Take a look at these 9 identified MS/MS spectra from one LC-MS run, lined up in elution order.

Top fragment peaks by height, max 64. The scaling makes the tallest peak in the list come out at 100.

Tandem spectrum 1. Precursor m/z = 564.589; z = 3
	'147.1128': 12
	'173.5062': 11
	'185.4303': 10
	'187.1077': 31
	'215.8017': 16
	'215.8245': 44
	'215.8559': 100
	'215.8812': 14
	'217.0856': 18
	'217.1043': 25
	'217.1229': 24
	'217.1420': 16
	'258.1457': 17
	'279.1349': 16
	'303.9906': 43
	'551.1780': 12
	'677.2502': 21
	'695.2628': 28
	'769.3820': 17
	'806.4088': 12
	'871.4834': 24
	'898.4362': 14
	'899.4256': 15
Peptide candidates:
1) HPDEDTVEAEGHEVK (90%)
Modifications: none | Elemental formula: C70H106N20O29 | Calculated monoisotopic mass: 1690.7435 Da | Bond coverage: 4 of 14 | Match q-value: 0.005 | Protein's organism: Bos taurus | Precursor neutral mass: 1690.745 Da
Peak identities: 147.1128 y1 | 217.1043 b2-H2O | 677.2502 b6-H2O | 695.2628 b6 | 769.3820 y7 | 898.4362 y8

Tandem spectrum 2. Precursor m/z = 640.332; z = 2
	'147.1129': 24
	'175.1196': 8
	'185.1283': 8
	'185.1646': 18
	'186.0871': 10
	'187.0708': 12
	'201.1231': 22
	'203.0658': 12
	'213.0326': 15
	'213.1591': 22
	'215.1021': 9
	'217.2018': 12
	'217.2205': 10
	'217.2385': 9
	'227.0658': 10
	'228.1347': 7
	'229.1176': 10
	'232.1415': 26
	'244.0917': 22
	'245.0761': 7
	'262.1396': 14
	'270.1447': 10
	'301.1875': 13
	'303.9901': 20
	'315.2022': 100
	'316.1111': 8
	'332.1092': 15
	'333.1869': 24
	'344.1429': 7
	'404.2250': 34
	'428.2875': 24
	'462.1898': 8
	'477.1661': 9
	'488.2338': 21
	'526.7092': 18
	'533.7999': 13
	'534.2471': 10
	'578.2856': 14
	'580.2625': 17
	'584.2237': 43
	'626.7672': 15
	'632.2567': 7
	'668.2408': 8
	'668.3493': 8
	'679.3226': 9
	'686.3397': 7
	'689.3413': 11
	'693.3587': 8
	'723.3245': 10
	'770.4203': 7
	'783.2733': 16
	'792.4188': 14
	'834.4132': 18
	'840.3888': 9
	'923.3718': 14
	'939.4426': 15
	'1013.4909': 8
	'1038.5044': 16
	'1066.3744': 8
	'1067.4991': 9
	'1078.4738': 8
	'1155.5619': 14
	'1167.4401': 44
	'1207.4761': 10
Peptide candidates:
1) VLLDHDVPEDK (90%)
Modifications: none | Elemental formula: C56H90N14O20 | Calculated monoisotopic mass: 1278.6456 Da | Bond coverage: 5 of 10 | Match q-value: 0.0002 | Protein's organism: Bos taurus | Precursor neutral mass: 1278.649 Da
Peak identities: 147.1129 y1 | 185.1646 a2 | 213.1591 b2 | 262.1396 y2 | 488.2338 y4 | 534.2471 y9(2+) | 693.3587 b6 | 792.4188 b7 | 1067.4991 y9

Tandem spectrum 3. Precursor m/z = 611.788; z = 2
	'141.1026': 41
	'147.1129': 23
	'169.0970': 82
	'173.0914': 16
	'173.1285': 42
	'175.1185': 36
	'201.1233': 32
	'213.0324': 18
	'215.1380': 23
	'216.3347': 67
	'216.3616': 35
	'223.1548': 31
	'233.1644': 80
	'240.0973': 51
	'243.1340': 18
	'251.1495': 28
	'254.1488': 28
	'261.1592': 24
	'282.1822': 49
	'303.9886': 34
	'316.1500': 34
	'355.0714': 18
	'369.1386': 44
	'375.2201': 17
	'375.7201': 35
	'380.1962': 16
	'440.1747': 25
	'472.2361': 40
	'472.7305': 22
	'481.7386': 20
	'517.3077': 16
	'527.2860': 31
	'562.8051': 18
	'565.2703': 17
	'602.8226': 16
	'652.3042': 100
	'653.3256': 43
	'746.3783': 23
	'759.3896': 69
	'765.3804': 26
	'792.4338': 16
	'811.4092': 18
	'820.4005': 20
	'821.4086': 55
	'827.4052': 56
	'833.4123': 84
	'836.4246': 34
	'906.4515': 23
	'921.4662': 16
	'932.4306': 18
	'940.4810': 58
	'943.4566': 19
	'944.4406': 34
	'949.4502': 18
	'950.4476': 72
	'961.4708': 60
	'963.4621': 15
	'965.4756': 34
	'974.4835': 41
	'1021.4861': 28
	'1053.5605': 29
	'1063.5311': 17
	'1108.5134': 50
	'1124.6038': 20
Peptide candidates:
1) EQEAISFQDR (99%)
Modifications: none | Elemental formula: C51H79N15O20 | Calculated monoisotopic mass: 1221.5626 Da | Bond coverage: 6 of 9 | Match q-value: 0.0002 | Protein's organism: Bos taurus | Precursor neutral mass: 1221.561 Da
Peak identities: 175.1185 y1 | 240.0973 b2-H2O | 369.1386 b3-H2O | 440.1747 b4-H2O | 565.2703 y4 | 652.3042 y5 | 765.3804 y6 | 836.4246 y7 | 965.4756 y8

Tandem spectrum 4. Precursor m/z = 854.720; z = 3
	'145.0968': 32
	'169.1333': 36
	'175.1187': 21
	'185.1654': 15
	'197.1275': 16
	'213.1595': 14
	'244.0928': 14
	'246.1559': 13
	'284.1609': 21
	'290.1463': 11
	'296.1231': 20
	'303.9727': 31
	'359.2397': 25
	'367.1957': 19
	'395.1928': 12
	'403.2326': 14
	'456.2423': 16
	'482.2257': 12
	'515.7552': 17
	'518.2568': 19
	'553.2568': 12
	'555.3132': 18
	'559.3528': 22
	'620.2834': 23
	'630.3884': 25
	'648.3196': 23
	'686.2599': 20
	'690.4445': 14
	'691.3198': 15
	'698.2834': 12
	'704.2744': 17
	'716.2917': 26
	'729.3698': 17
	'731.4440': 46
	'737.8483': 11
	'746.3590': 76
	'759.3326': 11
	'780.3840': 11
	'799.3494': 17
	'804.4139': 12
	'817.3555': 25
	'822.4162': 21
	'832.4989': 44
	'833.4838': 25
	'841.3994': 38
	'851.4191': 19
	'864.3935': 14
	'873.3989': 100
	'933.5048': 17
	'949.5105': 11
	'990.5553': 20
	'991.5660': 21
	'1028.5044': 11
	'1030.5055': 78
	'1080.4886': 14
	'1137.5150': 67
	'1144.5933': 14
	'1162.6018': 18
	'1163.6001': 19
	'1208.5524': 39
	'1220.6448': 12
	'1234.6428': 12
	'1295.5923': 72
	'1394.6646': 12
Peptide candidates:
1) EATDDTALPGPTSEM[+15.9949]PELASEEQK (90%)
Modifications: oxidation on M15 | Elemental formula: C105H168N26O46S | Calculated monoisotopic mass: 2561.1327 Da | Bond coverage: 6 of 23 | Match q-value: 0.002 | Protein's organism: Bos taurus | Precursor neutral mass: 2561.138 Da
Peak identities: 515.7552 y9(2+) | 620.2834 y5 | 686.2599 b7-H2O | 691.3198 y6 | 704.2744 b7 | 799.3494 b8-H2O | 804.4139 y7 | 817.3555 b8 | 841.3994 y16-CH4SO(2+) | 864.3935 y16-H2O(2+) | 873.3989 y16(2+) | 1030.5055 y9 | 1208.5524 y23-NH3(2+)

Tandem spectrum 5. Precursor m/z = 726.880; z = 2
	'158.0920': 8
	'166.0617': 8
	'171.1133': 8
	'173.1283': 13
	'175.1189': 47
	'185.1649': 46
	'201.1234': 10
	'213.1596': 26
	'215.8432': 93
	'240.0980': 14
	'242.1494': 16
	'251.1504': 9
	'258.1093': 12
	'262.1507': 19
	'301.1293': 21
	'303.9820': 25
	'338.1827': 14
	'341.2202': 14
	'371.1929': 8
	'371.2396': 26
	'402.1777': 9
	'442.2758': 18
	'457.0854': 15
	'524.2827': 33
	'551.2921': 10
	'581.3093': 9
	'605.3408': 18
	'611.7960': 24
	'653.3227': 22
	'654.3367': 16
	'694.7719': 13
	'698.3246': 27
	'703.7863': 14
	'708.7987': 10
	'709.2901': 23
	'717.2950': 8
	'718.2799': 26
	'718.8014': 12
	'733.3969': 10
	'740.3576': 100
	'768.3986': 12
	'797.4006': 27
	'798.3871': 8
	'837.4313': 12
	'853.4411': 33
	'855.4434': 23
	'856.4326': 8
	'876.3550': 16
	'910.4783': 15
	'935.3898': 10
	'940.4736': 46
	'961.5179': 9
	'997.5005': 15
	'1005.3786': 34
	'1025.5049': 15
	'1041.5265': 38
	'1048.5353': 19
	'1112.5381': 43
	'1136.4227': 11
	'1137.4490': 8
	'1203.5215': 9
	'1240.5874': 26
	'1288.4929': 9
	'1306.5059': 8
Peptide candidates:
1) VLQSDLVM[+15.9949]NVYR (99%)
Modifications: oxidation on M8 | Elemental formula: C63H105N17O20S | Calculated monoisotopic mass: 1451.7443 Da | Bond coverage: 9 of 11 | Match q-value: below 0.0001 | Protein's organism: Bos taurus | Precursor neutral mass: 1451.745 Da
Peak identities: 158.0920 y1-NH3 | 175.1189 y1 | 185.1649 a2 | 213.1596 b2 | 338.1827 y2 | 341.2202 b3 | 551.2921 y4 | 611.7960 y10-H2O(2+) | 698.3246 y5 | 733.3969 y6-CH4SO | 797.4006 y6 | 910.4783 y7 | 1025.5049 y8 | 1048.5353 y9-CH4SO | 1112.5381 y9 | 1240.5874 y10

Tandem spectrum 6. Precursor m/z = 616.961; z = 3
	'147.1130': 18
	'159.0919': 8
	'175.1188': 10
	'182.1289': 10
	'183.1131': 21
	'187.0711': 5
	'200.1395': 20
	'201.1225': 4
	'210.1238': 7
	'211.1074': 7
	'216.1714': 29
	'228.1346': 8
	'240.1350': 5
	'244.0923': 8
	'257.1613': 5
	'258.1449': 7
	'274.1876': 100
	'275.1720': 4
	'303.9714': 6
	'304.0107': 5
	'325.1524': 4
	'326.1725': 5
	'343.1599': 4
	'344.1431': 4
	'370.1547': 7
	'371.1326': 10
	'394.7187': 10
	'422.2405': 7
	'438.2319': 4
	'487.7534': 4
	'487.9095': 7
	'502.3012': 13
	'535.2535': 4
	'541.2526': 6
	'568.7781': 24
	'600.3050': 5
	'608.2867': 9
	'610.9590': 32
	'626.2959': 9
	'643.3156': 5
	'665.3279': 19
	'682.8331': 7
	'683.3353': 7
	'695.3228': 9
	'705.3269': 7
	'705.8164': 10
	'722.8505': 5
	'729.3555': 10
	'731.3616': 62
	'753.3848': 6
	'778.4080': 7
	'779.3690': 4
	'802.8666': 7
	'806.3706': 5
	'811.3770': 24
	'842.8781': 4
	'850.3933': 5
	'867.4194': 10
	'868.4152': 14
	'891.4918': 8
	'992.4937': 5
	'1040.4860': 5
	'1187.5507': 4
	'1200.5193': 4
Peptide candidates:
1) QVC[+57.0215]PLDNREWEFQK (99%)
Modifications: carbamidomethylation on C3 | Elemental formula: C81H121N23O25S | Calculated monoisotopic mass: 1847.8625 Da | Bond coverage: 8 of 13 | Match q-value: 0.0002 | Protein's organism: Bos taurus | Precursor neutral mass: 1847.861 Da
Peak identities: 147.1130 y1 | 159.0919 immonium W | 200.1395 a2 | 210.1238 b2-H2O | 211.1074 b2-NH3 | 228.1346 b2 | 257.1613 y2-H2O | 258.1449 y2-NH3 | 275.1720 y2 | 326.1725 int(PLD) | 370.1547 b3-H2O | 422.2405 y3 | 487.9095 y11(3+) | 541.2526 y12(3+) | 568.7781 y8(2+) | 610.9590 p-H2O(3+) | 626.2959 y9(2+) | 682.8331 y10(2+) | 683.3353 y10(2+)+i | 695.3228 b6-H2O | 705.8164 b11-NH3(2+) | 722.8505 y11-NH3(2+) | 731.3616 y11(2+) | 802.8666 y12-NH3(2+) | 811.3770 y12(2+) | 842.8781 b13-H2O(2+)
Likely interfering peptide: ENVLIGEGAGFK (2+), giving 244.0923 b2 | 343.1599 b3 | 665.3279 y7 | 778.4080 y8 | 891.4918 y9

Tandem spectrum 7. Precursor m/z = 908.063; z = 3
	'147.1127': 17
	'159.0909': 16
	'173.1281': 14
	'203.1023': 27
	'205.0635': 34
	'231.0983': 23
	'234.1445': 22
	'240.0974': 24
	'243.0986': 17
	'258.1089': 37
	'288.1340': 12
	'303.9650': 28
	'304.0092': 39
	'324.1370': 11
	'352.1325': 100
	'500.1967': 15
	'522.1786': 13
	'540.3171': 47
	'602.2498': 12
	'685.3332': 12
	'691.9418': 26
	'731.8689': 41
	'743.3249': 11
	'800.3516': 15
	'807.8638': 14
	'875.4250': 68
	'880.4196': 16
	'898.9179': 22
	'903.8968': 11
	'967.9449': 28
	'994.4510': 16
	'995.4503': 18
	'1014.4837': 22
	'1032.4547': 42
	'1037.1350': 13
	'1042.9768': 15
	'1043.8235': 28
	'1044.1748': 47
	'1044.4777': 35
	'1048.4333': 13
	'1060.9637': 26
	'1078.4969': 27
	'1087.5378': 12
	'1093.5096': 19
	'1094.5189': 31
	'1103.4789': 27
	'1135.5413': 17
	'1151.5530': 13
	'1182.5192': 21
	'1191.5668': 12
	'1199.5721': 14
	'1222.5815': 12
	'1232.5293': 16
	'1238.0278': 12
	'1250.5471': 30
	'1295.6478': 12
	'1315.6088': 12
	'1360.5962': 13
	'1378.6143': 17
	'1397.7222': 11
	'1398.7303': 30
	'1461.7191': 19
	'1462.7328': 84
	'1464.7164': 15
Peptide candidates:
1) TEQNEGEGAEWLQFASC[+57.0215]GEDHTVK (90%)
Modifications: carbamidomethylation on C17 | Elemental formula: C114H168N32O44S | Calculated monoisotopic mass: 2721.1613 Da | Bond coverage: 10 of 23 | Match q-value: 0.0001 | Protein's organism: Bos taurus | Precursor neutral mass: 2721.167 Da
Peak identities: 147.1127 y1 | 159.0909 immonium W | 203.1023 a2 | 231.0983 b2 | 240.0974 int(EGA-H2O) | 258.1089 int(EGA) | 602.2498 b5 | 903.8968 y15(2+) | 967.9449 y17(2+) | 1032.4547 y9 | 1060.9637 y19(2+) | 1103.4789 y10 | 1182.5192 y21(2+) | 1232.5293 y11-H2O | 1238.0278 y22-NH3(2+) | 1250.5471 y11 | 1360.5962 y12-H2O | 1378.6143 y12

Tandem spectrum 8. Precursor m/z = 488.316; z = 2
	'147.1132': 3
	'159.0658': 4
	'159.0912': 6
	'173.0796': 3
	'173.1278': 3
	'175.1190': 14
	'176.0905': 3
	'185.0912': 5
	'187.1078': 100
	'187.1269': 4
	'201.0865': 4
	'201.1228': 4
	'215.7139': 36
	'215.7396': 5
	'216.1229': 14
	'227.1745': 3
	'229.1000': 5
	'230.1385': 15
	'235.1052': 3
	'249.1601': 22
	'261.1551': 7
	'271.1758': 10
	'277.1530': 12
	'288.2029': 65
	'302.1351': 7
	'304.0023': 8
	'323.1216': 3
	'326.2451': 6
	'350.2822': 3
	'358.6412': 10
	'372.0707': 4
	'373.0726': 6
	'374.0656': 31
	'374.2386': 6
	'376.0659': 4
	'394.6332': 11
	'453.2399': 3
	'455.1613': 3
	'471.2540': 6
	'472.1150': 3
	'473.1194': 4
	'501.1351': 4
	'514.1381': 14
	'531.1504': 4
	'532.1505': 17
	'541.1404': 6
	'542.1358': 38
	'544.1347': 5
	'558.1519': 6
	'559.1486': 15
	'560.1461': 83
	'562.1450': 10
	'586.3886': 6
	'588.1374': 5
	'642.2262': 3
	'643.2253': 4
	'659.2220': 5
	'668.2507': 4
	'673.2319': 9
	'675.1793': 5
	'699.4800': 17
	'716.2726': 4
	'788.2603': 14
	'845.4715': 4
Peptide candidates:
1) YLIVLINK (90%)
Modifications: none | Elemental formula: C48H82N10O11 | Calculated monoisotopic mass: 974.6165 Da | Bond coverage: 5 of 7 | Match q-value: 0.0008 | Protein's organism: Bos taurus | Precursor neutral mass: 974.617 Da
Peak identities: 147.1132 y1 | 249.1601 a2 | 261.1551 y2 | 277.1530 b2 | 374.2386 y3 | 586.3886 y5 | 699.4800 y6

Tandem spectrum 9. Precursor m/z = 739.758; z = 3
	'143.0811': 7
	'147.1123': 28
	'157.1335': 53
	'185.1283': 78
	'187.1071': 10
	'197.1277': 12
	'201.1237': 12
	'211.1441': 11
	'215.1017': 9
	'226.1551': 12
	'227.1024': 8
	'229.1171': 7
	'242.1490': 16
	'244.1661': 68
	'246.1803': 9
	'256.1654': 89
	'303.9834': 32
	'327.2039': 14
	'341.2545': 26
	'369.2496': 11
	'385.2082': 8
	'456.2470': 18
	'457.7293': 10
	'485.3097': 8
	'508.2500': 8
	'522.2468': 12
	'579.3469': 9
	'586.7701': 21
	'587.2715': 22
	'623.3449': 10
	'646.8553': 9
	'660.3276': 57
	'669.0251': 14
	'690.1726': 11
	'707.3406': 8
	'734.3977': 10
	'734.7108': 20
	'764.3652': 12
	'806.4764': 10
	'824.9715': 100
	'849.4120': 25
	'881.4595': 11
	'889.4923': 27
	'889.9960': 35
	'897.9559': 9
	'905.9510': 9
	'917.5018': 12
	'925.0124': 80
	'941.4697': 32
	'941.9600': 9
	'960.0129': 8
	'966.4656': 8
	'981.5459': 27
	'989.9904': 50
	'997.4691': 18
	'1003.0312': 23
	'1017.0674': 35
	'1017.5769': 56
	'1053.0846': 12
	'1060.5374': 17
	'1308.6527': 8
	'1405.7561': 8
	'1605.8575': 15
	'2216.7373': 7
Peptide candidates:
1) LAAIAEPGVERQVLLGDQIPK (90%)
Modifications: none | Elemental formula: C99H169N27O30 | Calculated monoisotopic mass: 2216.2529 Da | Bond coverage: 8 of 20 | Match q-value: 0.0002 | Precursor neutral mass: 2216.252 Da
Peak identities: 143.0811 int(AA) | 147.1123 y1 | 157.1335 a2 | 185.1283 b2 | 201.1237 int(VE-CO) | 211.1441 int(IP) | 226.1551 y2-H2O | 227.1024 int(EP) | 229.1171 int(VE) | 242.1490 int(QI) | 244.1661 y2 | 256.1654 b3 | 327.2039 int(AAIA) | 341.2545 a4 | 369.2496 b4 | 385.2082 int(AIAE) | 485.3097 y4 | 824.9715 y15(2+) | 889.4923 y16(2+) | 889.9960 y16(2+)+i | 925.0124 y17(2+) | 981.5459 y18(2+) | 1017.0674 y19(2+) | 1017.5769 y19(2+)+i

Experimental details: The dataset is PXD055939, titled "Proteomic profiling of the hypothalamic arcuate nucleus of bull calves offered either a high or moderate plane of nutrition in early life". The sample under study is from Bos taurus. Tissue homogenised with beads, protein extracted and digested with the PreOmics iST kit; peptides in 3% acetonitrile/0.1% formic acid analysed by label-free nanoLC-MS/MS on an M-Class UPLC coupled to a Q Exactive HF-X; MaxQuant/Andromeda search. Sample conditions: material: hypothalamic arcuate nucleus. Digested with trypsin. Dissociation method: HCD.